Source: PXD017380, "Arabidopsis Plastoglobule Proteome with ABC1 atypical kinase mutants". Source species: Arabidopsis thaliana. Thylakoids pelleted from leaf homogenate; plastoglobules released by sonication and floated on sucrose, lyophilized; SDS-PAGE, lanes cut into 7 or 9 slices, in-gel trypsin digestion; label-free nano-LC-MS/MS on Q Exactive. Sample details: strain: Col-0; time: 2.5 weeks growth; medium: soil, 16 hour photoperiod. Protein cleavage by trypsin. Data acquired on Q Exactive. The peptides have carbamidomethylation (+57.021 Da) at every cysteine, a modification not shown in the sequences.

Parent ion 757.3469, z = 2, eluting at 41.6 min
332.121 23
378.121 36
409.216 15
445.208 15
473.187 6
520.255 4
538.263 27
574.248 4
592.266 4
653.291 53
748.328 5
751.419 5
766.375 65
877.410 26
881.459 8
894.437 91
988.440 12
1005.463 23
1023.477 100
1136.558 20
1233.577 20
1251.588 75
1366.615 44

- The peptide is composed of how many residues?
  Length: 12 residues.

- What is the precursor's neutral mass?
  (m/z − 1.00728) × 2 = 1512.679 Da.

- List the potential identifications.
  FDS[+27.9949]LEQLDEFSR
Posterior probability: 0.90
Other contenders: none

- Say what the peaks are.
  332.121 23 unknown
378.121 36 unknown
409.216 15 y3
445.208 15 unknown
473.187 6 int DS[+27.9949]LE
520.255 4 y4-H2O
538.263 27 y4
574.248 4 unknown
592.266 4 unknown
653.291 53 y5
748.328 5 unknown
751.419 5 unknown
766.375 65 y6
877.410 26 y7-NH3
881.459 8 unknown
894.437 91 y7
988.440 12 unknown
1005.463 23 y8-H2O
1023.477 100 y8
1136.558 20 y9
1233.577 20 y10-H2O
1251.588 75 y10
1366.615 44 y11

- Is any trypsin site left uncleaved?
  There are none.

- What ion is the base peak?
  The peak at m/z 1023.477 is y8: the last 8 residues (EQLDEFSR), charge 1+.

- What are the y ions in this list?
  y3, y4, y5, y6, y7, y8, y9, y10 and y11.

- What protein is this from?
  Cytochrome b559 subunit alpha (psbE, P56779), residues 70 to 81.